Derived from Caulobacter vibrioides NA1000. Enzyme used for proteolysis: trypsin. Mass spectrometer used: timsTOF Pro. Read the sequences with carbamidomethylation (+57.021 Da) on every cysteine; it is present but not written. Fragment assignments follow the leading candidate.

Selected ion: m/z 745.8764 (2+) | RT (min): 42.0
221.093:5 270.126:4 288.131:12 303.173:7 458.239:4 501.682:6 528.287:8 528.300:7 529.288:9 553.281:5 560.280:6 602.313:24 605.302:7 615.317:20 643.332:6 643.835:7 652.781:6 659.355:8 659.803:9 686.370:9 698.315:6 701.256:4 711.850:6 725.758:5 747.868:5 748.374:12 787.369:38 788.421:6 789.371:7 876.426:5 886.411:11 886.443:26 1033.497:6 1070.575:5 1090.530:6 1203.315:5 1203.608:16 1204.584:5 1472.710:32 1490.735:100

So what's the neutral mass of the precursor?
By the relation M = (m/z − 1.00728) × 2, M is 1489.738 Da.

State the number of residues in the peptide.
The peptide has 14 residues.

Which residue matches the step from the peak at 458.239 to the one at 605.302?
Between the peaks lies a gap of 147.063, matching phenylalanine (F), for which the residue mass is 147.068.

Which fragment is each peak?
[(270.126, "b2-18"), (288.131, "b2"), (303.173, "y3"), (458.239, "b4"), (528.287, "y5"), (602.313, "y12^2"), (605.302, "b5"), (615.317, "y6"), (643.835, "y13-18^2"), (686.370, "b6-18"), (787.369, "y8"), (876.426, "b8"), (886.443, "y9"), (1033.497, "y10"), (1090.530, "y11"), (1203.608, "y12"), (1490.735, "parent")]

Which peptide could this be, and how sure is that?
WTLGFVGDSPQGAR
Confidence: firm, 99%

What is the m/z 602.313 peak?
The signal at m/z 602.313 corresponds to y12^2, namely the last 12 residues (LGFVGDSPQGAR), charge 2+.

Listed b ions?
b2, b4, b5 and b8.

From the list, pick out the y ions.
y3, y5, y6, y8, y9, y10, y11 and y12.

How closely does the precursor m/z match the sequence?
With a calculated m/z of 745.8730, the error comes to +4.6 ppm.